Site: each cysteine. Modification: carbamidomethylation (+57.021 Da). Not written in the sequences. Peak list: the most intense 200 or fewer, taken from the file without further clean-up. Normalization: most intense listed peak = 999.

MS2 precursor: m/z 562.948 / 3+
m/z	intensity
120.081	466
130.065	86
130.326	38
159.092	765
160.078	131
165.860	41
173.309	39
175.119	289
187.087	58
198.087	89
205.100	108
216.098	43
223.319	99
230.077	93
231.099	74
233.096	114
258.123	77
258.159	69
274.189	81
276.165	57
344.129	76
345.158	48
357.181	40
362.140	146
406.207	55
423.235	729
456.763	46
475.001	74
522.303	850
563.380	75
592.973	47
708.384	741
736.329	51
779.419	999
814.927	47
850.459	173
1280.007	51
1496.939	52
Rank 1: MTEIFNTAAWVFTR
Est. probability: 99%
PTMs: none
Chemical formula: C78H115N19O21S
Matched intensity: 84%
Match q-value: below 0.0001
Observed mass: 1685.822 Da
Ion assignments:
y1: 175.119
y2: 276.165
y3: 423.235
y4: 522.303
y5: 708.384
y6: 779.419
y7: 850.459
b2: 233.096
b3: 362.140
b6: 736.329
y2-H2O: 258.159
y3-NH3: 406.207
b3-H2O: 344.129
a2: 205.100
internal-NT-H2O: 198.087
internal-NT: 216.098
internal-TE: 231.099
internal-AW: 258.123
imm(F): 120.081
imm(W): 159.092

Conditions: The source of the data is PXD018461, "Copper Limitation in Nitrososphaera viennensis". The biological material was derived from Nitrososphaera viennensis EN76. Conditions of this sample: strain: EN76; material: cells; treatment: copper limitation (TETA chelator); time: 13 days; extract: TRIzol protein extract. Digestion enzyme: trypsin. These spectra were measured on Q Exactive Plus. The software merged each recognised isotope cluster into one peak at charge 1.